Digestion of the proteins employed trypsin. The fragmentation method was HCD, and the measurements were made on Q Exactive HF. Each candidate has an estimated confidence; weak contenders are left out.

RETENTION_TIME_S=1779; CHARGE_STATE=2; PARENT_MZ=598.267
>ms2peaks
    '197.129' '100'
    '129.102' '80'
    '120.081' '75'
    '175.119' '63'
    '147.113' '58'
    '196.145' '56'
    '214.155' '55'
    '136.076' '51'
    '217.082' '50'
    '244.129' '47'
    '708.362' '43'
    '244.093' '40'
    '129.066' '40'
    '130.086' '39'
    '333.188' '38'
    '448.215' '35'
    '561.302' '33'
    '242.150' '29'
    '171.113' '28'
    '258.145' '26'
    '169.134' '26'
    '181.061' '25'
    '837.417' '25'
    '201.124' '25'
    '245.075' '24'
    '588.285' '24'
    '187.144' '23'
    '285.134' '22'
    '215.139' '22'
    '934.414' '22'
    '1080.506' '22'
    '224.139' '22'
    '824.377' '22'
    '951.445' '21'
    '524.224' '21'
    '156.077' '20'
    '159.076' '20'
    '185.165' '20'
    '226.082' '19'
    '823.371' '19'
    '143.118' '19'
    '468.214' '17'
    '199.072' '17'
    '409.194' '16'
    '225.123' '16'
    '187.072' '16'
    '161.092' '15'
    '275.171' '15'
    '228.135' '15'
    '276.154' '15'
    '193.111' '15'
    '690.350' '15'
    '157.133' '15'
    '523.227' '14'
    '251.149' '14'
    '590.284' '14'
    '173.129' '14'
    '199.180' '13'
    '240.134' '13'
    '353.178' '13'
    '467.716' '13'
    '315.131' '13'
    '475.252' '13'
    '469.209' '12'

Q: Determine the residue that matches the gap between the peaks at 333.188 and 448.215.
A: The step is 115.027; aspartate (D) has residue mass 115.027 and matches it.

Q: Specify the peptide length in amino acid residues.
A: The peptide is 10 residues long.

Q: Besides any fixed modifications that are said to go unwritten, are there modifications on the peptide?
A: No, none.

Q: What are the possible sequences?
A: DENEFIDASR - almost certain

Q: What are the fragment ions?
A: 120.08 = Imm-F, 175.12 = y1, 217.08 = a2, 708.36 = y6, 333.19 = y3, 448.22 = y4, 561.30 = y5, 837.42 = y7, 245.08 = b2, 934.41 = y8-NH3, 1080.51 = y9, 951.45 = y8, 690.35 = y6-H2O, 467.72 = y8-NH3²⁺

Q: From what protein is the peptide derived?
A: Catenin alpha-1 (Ctnna1, P26231), residues 607 to 616.

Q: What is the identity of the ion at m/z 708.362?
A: You are looking at y6 at m/z 708.362, which corresponds to the last 6 residues (FIDASR), charge 1+.

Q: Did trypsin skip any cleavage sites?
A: No, none.

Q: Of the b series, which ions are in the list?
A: b2.